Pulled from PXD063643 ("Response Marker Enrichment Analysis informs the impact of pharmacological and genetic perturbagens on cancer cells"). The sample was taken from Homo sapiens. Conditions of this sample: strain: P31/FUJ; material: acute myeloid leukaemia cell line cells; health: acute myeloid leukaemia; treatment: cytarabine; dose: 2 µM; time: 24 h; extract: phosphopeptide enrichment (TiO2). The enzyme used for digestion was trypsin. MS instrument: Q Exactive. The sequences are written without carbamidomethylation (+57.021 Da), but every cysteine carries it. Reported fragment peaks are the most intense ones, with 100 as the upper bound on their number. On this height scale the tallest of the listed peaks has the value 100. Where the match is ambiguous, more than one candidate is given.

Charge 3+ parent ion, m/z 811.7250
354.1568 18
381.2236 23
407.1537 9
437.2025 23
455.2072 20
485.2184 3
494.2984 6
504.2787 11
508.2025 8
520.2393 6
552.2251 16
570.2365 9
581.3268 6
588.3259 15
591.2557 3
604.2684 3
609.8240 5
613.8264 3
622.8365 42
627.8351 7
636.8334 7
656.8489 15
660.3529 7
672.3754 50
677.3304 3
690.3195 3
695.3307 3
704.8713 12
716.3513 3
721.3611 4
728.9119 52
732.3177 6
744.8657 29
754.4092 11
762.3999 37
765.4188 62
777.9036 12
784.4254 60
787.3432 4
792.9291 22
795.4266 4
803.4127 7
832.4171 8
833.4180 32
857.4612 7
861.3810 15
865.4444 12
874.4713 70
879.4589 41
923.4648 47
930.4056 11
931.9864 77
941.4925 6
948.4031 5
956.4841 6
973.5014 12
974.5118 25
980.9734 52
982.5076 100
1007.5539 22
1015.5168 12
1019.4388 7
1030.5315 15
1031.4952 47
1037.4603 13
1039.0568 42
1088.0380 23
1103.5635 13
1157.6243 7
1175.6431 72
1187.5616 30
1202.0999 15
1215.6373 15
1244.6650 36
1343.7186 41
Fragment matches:
- 407.1537: internal DYQ
- 455.2072: b4-H2O
- 494.2984: y4
- 504.2787: y9²⁺
- 508.2025: internal TDYQ
- 520.2393: internal DYQL
- 570.2365: b5-H2O
- 581.3268: y5
- 588.3259: y11²⁺
- 622.8365: y12-H3PO4²⁺
- 672.3754: y13-H3PO4²⁺
- 721.3611: y13²⁺
- 728.9119: y14-H3PO4²⁺
- 765.4188: y7
- 777.9036: y14²⁺
- 792.9291: y15-H3PO4²⁺
- 833.4180: y15-NH3²⁺
- 874.4713: y16-H3PO4²⁺
- 879.4589: y8
- 923.4648: y16²⁺
- 931.9864: y17-H3PO4²⁺
- 980.9734: y17²⁺
- 982.5076: y18-H3PO4²⁺
- 1007.5539: y9
- 1031.4952: y18²⁺
- 1039.0568: y19-H3PO4²⁺
- 1088.0380: y19²⁺
- 1103.5635: y20-H3PO4²⁺
- 1157.6243: y11-H2O
- 1175.6431: y11
- 1244.6650: y12-H3PO4
- 1343.7186: y13-H3PO4
Shortlist:
1. EELTDYQLVS(ph)PAKNPSSLFSK (99%)
Modified residues: phosphorylation on S10
Monoisotopic mass: 2432.1512 Da
Bonds covered: 12 of 20
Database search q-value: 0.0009
Protein's organism: Homo sapiens
Precursor neutral mass: 2432.153 Da